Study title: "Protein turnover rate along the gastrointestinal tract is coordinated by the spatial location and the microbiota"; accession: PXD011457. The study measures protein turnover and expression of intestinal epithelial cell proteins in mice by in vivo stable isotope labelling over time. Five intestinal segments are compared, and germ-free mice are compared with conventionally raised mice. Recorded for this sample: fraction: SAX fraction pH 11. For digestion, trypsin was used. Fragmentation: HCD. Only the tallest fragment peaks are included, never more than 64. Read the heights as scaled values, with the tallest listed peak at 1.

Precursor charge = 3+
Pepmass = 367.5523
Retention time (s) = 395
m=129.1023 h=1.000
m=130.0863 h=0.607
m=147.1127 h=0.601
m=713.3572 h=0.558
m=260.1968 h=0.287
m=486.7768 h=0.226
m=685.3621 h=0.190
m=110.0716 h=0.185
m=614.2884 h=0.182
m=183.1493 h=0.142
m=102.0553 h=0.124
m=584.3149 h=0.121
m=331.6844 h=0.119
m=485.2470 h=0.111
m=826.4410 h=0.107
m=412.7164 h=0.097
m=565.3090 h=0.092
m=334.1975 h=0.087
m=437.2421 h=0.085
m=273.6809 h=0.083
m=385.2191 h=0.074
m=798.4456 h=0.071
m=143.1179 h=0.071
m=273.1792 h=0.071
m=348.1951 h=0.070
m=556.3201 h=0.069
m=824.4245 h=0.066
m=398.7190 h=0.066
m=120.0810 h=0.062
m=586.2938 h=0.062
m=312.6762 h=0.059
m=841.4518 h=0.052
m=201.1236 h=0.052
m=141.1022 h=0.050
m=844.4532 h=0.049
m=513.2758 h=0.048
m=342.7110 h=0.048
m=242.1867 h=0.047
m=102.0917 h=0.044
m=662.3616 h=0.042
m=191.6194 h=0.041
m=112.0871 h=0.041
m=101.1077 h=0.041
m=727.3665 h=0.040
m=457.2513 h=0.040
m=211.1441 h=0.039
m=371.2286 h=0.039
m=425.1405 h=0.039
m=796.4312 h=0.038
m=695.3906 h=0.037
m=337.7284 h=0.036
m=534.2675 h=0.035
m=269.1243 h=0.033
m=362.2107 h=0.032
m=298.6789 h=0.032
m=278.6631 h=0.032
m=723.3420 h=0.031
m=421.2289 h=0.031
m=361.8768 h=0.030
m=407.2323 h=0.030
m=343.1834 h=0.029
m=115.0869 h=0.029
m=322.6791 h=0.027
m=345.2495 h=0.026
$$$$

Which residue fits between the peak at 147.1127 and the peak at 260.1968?
That is a gap of 113.0841, so it matches leucine or isoleucine (L/I) (residue mass 113.0841).

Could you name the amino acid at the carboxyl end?
K = lysine.

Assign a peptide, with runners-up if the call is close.
#1 KVERQAELK (99%)

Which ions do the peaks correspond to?
147.1127 y1 +K; 260.1968 y2 +L; 437.2421 y7^2; 486.7768 y8^2 +V; 841.4518 b7; 421.2289 b7^2; 129.1023 y1-18; 130.0863 y1-17; 242.1867 y2-18; 371.2286 y3-18; 211.1441 b2-17; 312.6762 b5-17^2; 348.1951 b6-17^2; 824.4245 b7-17; 412.7164 b7-17^2; 101.1077 a1; 361.8768 p-17^3; 385.2191 int(VER); 485.2470 int(ERQA); 513.2758 int(VERQ); 102.0553 immonium E; 112.0871 immonium R-17; 362.2107 p-17^3 M+1